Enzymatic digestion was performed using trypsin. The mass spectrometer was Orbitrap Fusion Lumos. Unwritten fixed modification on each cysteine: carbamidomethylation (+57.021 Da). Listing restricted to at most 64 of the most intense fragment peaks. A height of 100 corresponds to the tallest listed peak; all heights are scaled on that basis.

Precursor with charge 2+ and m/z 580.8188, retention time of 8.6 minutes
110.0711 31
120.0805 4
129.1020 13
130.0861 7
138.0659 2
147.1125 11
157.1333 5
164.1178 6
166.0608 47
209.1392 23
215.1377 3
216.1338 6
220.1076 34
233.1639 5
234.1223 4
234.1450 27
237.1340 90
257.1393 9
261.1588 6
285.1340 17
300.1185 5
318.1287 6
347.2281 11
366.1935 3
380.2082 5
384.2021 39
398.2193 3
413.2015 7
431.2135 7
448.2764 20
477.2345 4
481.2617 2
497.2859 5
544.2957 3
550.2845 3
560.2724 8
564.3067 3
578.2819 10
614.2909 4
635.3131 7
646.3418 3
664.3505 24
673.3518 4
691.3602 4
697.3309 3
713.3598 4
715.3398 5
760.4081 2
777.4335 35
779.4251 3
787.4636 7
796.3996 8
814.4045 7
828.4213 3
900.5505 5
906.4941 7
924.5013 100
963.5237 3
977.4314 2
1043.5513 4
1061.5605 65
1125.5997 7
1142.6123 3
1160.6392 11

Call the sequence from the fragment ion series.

The precursor sits at m/z 580.8188 with charge 2+, so the neutral mass is 1159.623 Da.

y series, reading in from the C-terminus, initial value water plus a proton (19.018):
y1 147.1125: +128.0947 = K
y2 234.1450: +87.0325 = S
y3 347.2281: +113.0831 = L/I
y4 448.2764: +101.0483 = T
y6 664.3505: +216.0741 = a gap consistent with D + T, or E + S
y7 777.4335: +113.0830 = L/I
y8 924.5013: +147.0678 = F
y9 1061.5605: +137.0592 = H
Step from the last y ion to MH+: 99.07 = V

From a start of one proton (1.007), the b ions read from the N-terminal end:
b2 237.1340: +236.1267 = a gap consistent with H + V
b3 384.2021: +147.0681 = F
b4 497.2859: +113.0838 = L/I
b6 713.3598: +216.0739 = a gap consistent with D + T, or E + S
b7 814.4045: +101.0447 = T
Between the last b ion and the whole peptide (MH+ - H2O): 328.22 = an unassigned stretch

From these steps alone: VHFL<216.0739>TLSK. I and L are not distinguished.

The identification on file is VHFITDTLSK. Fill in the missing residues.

216.0739: TD, 216.075 by calculation
The peptide's calculated mass is 1159.624 Da.

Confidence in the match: 99%
Annotation:
147.11,y1
234.15,y2
347.23,y3
448.28,y4
664.35,y6
777.43,y7
924.50,y8
1061.56,y9
237.13,b2
384.20,b3
497.29,b4
713.36,b6
814.40,b7
129.10,y1-H2O
130.09,y1-NH3
216.13,y2-H2O
646.34,y6-H2O
760.41,y7-NH3
906.49,y8-H2O
1043.55,y9-H2O
366.19,b3-H2O
796.40,b7-H2O
209.14,a2
215.14,IT internal
233.16,FI-CO internal
257.14,HF-CO internal
261.16,FI internal
285.13,HF internal
300.12,TDT-H2O internal
318.13,TDT internal
398.22,HFI internal
431.21,ITDT internal
477.23,FITD internal
110.07,imm(H)
120.08,imm(F)